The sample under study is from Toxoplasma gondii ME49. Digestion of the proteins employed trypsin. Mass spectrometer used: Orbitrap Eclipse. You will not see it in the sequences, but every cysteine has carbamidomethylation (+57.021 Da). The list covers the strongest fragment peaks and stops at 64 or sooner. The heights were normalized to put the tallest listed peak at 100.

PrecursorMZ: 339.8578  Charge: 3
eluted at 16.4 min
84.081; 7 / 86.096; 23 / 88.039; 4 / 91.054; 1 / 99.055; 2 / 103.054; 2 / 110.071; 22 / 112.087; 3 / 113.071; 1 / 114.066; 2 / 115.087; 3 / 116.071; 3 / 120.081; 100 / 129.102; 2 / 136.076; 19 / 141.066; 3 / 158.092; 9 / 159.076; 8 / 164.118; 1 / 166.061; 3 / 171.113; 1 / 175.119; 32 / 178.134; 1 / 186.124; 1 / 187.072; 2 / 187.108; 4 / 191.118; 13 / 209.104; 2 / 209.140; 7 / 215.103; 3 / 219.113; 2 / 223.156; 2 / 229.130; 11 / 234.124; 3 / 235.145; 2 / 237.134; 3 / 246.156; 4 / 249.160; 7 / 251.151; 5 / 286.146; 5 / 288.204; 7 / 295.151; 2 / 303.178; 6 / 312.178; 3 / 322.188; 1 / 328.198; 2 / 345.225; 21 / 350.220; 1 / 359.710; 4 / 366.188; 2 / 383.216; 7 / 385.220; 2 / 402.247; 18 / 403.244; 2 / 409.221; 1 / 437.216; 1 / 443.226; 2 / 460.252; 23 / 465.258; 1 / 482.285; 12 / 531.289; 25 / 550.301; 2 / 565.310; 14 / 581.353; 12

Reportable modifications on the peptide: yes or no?
Negative.

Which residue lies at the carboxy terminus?
It is arginine (R).

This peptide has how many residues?
The peptide is 9 residues long.

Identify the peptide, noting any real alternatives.
DALHVVAHR
Match probability: 99%

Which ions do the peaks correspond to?
175.119: y(1)
312.178: y(2)
383.216: y(3)
482.285: y(4)
581.353: y(5)
359.710: y(6)^2
187.072: b(2)
437.216: b(4)
219.113: b(4)^2
158.092: y(1)-NH3
295.151: y(2)-NH3
366.188: y(3)-NH3
465.258: y(4)-NH3
88.039: a(1)
159.076: a(2)
409.221: a(4)
322.188: internal-ALH
350.220: internal-LHV
86.096: imm. L/I
110.071: imm. H
112.087: imm. R-NH3

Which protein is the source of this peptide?
glutamine--tRNA ligase (TGME49_217460, A0A125YXL3), residues 579 to 587.